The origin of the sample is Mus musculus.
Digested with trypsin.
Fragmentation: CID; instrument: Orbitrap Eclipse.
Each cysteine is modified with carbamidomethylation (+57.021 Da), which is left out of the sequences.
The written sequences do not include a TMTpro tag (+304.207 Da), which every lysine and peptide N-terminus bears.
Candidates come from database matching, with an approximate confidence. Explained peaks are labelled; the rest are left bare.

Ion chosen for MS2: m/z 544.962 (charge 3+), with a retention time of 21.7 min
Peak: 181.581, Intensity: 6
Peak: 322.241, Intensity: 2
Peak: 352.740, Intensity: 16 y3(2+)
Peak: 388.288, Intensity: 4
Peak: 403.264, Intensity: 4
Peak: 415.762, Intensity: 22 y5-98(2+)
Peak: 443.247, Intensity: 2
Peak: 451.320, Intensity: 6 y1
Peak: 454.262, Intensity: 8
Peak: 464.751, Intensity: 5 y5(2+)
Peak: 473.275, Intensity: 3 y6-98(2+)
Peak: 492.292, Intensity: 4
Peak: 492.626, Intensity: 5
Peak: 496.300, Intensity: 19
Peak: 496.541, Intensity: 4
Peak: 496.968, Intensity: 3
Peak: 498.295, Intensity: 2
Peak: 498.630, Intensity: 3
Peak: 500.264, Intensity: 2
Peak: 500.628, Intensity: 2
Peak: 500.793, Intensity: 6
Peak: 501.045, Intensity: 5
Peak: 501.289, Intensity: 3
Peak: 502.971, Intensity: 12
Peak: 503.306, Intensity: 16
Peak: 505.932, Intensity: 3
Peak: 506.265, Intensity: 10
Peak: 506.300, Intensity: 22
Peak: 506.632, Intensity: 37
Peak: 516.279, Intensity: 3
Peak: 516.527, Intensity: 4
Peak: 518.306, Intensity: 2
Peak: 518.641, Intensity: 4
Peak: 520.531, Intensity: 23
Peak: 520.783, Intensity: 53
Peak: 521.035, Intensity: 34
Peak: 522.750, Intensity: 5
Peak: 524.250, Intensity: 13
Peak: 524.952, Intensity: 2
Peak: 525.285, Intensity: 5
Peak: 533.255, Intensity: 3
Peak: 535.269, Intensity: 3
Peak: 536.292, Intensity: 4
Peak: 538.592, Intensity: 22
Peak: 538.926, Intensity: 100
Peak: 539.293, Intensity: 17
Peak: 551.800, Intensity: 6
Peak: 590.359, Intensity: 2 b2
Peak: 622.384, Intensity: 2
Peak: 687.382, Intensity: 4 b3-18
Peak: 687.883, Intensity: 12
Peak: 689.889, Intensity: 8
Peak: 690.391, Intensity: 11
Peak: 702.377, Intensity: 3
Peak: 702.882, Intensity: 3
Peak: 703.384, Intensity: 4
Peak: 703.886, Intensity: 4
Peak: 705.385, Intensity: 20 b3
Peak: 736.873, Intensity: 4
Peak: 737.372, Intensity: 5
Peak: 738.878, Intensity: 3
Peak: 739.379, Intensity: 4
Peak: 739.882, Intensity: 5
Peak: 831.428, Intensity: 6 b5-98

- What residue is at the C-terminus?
  Lysine (K)

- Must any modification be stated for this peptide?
  Yes, record phosphorylation on S5.

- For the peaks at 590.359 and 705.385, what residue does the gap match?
  The gap equals 115.026 and corresponds to aspartate (D), which has a residue mass of 115.027.

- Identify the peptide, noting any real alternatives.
  REDGS[Phospho]PRK (strong)

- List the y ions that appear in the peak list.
  y1, y3 and y5.